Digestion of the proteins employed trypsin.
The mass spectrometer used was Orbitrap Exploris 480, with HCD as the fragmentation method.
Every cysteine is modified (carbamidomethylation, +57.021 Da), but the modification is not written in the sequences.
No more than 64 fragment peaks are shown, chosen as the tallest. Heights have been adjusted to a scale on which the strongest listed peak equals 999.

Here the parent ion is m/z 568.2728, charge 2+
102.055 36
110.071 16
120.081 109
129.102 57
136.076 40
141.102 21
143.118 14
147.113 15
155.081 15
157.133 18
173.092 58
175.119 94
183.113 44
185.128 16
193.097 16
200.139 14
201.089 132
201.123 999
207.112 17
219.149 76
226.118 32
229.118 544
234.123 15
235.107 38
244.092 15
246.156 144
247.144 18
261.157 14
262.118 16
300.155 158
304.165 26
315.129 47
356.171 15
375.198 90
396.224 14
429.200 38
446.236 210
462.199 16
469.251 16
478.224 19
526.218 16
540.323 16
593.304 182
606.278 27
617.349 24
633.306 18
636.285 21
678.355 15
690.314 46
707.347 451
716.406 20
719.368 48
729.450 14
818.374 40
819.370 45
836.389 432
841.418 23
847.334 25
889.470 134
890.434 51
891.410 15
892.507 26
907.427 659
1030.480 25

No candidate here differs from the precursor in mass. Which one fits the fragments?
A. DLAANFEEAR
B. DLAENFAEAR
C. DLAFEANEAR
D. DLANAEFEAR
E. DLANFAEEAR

Result: B, DLAENFAEAR.

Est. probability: 99%
Annotation:
* 201.123 = a2
* 907.427 = y8
* 229.118 = b2
* 707.347 = y6
* 836.389 = y7
* 446.236 = y4
* 593.304 = y5
* 300.155 = b3
* 246.156 = y2
* 201.089 = internal AE
* 120.081 = immonium F
* 175.119 = y1
* 375.198 = y3
* 173.092 = internal AE-CO
* 315.129 = internal AEN
* 690.314 = b6
* 819.370 = y7-NH3
* 818.374 = y7-H2O
* 429.200 = b4
* 102.055 = immonium E
* 157.133 = internal LA-CO
* 462.199 = internal AENF
* 526.218 = b5-NH3
* 185.128 = internal LA
* 262.118 = internal NF
* 234.123 = internal NF-CO
* 244.092 = internal EN